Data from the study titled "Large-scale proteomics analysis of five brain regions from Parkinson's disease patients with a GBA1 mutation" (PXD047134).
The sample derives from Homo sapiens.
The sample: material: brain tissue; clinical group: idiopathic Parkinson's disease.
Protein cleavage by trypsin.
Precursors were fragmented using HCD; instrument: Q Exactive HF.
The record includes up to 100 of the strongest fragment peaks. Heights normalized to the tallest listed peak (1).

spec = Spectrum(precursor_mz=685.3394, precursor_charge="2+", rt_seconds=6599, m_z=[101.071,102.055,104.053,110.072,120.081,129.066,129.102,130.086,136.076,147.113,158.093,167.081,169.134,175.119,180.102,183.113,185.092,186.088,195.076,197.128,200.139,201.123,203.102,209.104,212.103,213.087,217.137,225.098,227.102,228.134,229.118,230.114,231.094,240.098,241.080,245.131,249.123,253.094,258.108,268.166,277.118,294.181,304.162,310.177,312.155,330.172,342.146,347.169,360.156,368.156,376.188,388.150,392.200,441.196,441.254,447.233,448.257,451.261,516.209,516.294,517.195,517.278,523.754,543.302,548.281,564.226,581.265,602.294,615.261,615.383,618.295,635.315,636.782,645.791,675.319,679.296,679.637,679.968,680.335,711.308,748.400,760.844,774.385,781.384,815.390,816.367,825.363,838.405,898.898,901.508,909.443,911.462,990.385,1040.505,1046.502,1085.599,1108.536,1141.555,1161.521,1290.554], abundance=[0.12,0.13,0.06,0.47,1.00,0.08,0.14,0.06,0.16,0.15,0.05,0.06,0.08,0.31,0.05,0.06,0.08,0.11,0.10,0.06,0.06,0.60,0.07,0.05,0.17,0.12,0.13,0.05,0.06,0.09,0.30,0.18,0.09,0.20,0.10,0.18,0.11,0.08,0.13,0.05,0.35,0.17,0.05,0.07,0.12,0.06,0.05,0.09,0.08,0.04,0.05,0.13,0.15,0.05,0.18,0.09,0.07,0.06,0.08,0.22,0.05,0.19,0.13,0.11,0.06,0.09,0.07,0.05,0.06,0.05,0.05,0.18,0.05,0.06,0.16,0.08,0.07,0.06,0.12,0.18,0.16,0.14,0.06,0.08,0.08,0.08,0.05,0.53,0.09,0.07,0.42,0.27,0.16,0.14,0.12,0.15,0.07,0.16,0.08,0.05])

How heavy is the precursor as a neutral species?
Applying (m/z − 1.00728) × 2 yields 1368.664 Da.

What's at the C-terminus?
K, lysine.

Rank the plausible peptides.
DLTEYLSTHYK
Estimated confidence: confident
Not ruled out: none found

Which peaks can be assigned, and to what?
mz,ion
102.055,imm. E
110.072,imm. H
129.102,y1-H2O
130.086,y1-NH3
136.076,imm. Y
147.113,y1
201.123,a2
229.118,b2
310.177,y2
312.155,b3-H2O
441.196,b4-H2O
447.233,y3
548.281,y4
618.295,y5-NH3
635.315,y5
748.400,y6
911.462,y7
1040.505,y8
1141.555,y9

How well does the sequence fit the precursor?
The calculated m/z equals 685.3353; accordingly, the error equals +5.9 ppm.

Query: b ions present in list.
b2.

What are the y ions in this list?
y1, y2, y3, y4, y5, y6, y7, y8 and y9.